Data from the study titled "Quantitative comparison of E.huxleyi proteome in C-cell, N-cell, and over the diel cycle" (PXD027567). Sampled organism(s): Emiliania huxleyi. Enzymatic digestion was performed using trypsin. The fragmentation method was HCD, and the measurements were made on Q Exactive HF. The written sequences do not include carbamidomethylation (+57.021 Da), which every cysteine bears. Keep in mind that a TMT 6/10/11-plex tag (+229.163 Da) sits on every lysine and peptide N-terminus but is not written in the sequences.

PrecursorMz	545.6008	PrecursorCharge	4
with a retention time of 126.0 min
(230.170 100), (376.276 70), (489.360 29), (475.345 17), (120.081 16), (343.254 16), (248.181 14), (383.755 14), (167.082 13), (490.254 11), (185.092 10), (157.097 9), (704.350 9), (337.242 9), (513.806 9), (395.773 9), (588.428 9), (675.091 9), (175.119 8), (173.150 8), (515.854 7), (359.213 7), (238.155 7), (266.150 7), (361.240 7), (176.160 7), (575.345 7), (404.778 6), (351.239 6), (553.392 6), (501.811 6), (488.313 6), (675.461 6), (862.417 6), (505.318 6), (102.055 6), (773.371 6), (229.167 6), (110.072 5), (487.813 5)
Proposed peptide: GGKPGFFPSIKK
Match probability: 90%
Modified residues: only the fixed ones
Formula: C93[13C]16H175N19[15N]4O22
Calculated mass: 2178.3700 Da
Error: +1.9 ppm
Explained intensity: 41%
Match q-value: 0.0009
Protein match: Light harvesting protein (Lhcf24, R1DAV6)
Measured neutral mass: 2178.374 Da
Labelled peaks: immonium F = 120.081, intact tag = 230.170, b3^2 = 351.239, y1 = 376.276, b6^2 = 501.811, y5^2 = 515.854, b7^2 = 575.345